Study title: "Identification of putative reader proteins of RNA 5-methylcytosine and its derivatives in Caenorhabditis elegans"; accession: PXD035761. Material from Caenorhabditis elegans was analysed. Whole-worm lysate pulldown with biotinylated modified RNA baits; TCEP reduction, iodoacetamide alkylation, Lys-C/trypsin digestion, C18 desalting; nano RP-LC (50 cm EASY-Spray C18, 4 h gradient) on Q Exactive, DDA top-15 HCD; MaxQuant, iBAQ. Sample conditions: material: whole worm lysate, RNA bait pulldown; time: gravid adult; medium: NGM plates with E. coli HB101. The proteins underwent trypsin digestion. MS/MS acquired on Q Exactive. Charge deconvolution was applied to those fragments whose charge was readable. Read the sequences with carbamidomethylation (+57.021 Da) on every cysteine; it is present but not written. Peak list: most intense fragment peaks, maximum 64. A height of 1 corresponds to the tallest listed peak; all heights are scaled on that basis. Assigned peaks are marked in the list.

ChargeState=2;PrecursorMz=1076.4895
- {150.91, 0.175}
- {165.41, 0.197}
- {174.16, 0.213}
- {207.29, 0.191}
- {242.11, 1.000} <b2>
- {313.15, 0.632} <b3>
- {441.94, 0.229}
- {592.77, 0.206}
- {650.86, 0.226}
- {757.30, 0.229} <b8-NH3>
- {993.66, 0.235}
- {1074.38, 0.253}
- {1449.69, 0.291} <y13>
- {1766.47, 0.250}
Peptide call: [+42.0106]-AQASDSTAMEVEEATNQTVK
Conf.: 0.60
Observed mass: 2150.964 Da